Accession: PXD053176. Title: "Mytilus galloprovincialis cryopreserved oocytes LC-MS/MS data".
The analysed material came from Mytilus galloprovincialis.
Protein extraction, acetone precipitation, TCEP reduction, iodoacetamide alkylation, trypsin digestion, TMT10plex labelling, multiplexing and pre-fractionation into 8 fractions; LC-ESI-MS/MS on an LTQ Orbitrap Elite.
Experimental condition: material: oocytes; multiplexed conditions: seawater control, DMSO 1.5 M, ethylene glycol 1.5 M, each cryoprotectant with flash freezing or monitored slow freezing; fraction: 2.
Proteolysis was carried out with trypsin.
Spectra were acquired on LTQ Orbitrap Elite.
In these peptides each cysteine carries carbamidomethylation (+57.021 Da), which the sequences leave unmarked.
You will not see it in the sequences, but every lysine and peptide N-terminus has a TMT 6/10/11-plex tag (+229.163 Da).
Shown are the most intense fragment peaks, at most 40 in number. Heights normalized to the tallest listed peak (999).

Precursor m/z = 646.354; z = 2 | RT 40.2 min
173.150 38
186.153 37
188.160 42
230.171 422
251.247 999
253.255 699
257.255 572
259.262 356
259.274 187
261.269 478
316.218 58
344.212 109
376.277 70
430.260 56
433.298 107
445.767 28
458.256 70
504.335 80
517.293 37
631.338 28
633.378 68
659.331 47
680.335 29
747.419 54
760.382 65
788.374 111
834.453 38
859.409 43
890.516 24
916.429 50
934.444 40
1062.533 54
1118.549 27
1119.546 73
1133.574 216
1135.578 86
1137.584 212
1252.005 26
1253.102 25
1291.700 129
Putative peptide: NNSNEAGK
Posterior probability: 99%
Other contenders: none close
Modified residues: only the fixed ones
Chemical formula: C47[13C]8H92N14[15N]2O19
Monoisotopic mass: 1290.6934 Da
Share of listed intensity explained: 28%
Bonds covered: 7 of 7
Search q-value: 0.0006
Precursor neutral mass: 1290.693 Da
Matched peaks: 376.277 [y1+] | 433.298 [y2+] | 504.335 [y3+] | 633.378 [y4+] | 747.419 [y5+] | 834.453 [y6+] | 344.212 [b1+] | 458.256 [b2+] | 659.331 [b4+] | 788.374 [b5+] | 859.409 [b6+] | 916.429 [b7+] | 316.218 [a1+] | 430.260 [a2+] | 517.293 [a3+] | 631.338 [a4+] | 760.382 [a5+] | 1291.700 [precursor+] | 230.171 [intact tag]